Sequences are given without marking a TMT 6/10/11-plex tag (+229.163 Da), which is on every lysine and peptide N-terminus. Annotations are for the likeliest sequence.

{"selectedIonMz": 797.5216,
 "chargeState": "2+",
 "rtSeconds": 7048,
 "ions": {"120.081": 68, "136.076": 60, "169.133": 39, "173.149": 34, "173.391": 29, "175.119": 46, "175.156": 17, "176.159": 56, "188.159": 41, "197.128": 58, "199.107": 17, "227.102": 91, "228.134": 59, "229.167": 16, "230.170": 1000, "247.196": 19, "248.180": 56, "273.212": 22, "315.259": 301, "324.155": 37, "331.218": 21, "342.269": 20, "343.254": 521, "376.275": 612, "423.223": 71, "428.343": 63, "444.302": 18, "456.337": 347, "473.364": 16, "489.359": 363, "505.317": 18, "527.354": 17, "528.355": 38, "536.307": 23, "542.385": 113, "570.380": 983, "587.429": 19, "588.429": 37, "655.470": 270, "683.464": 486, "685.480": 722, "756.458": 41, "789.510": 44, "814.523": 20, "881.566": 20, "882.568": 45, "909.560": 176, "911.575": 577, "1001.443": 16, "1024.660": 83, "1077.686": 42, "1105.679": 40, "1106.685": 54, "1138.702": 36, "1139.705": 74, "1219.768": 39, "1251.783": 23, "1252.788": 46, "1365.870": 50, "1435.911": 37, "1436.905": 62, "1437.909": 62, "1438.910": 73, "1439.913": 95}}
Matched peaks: [(376.275, "y1 +K"), (489.359, "y2 +I"), (588.429, "y3 +V"), (685.480, "y4 +P"), (814.523, "y5 +E"), (911.575, "y6 +P"), (1024.660, "y7 +L"), (1138.702, "y8 +N"), (1251.783, "y9 +L"), (343.254, "b1 +L"), (456.337, "b2 +L"), (570.380, "b3 +N"), (683.464, "b4 +L"), (909.560, "b6 +PE"), (1105.679, "b8 +PV"), (315.259, "a1"), (428.343, "a2"), (542.385, "a3"), (655.470, "a4"), (881.566, "a6"), (1077.686, "a8"), (169.133, "int. PV-CO"), (197.128, "int. PV"), (199.107, "int. PE-CO"), (227.102, "int. PE"), (228.134, "int. LN"), (324.155, "int. PEP"), (423.223, "int. PEPV"), (536.307, "int. PEPVI"), (230.170, "tag ion"), (1106.685, "b8 iso1")]
Peptide: LLNLPEPVIK - secure, 99%
PTMs: only the fixed ones
Chemical formula: C70[13C]8H134N14[15N]2O18
Monoisotopic mass: 1593.0271 Da
Mass error: +1.0 ppm
Explained intensity: 85%
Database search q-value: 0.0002
Protein match: Protein farnesyltransferase subunit beta (Fntb, Q9VEV7)
Protein positions: 200-209
Species: Drosophila melanogaster
Observed mass: 1593.029 Da

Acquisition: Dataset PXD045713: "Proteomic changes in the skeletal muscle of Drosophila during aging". The sample was prepared from Drosophila melanogaster. Digestion: trypsin. Mass spectrometer: Orbitrap Fusion. Fragmentation method: HCD.